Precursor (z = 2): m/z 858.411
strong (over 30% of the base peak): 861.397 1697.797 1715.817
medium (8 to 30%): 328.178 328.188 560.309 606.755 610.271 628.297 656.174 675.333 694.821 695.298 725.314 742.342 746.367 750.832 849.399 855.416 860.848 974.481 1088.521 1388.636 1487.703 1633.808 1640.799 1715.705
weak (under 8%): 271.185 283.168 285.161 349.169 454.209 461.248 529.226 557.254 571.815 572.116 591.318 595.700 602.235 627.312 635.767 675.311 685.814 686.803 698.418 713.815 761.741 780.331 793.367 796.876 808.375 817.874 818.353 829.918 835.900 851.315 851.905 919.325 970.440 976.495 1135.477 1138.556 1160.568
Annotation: 560.309 = y5, 675.333 = y6, 746.367 = y7, 861.397 = y8, 974.481 = y9, 1088.521 = y10, 1388.636 = y13, 694.821 = y13(2+), 1487.703 = y14, 328.188 = b3, 557.254 = b5, 628.297 = b6, 742.342 = b7, 855.416 = b8, 970.440 = b9, 685.814 = y13-H2O(2+), 725.314 = b7-NH3, 849.399 = p-H2O(2+), 1715.817 = p
Plausible peptides:
  DLVNDANIDADENGLK, high, 99%
Chemical formula: C70H114N20O30 | Protein: DNA sliding clamp PCNA (PBANKA_1137900, A0A509APL9) | Residues: 21-36 | Organism: Plasmodium berghei | Observed mass: 1714.807 Da | Order not shown by the fragments: D1-L2, N4-D5, E12-K16

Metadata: The proteins underwent trypsin digestion. Which instrument? timsTOF Pro.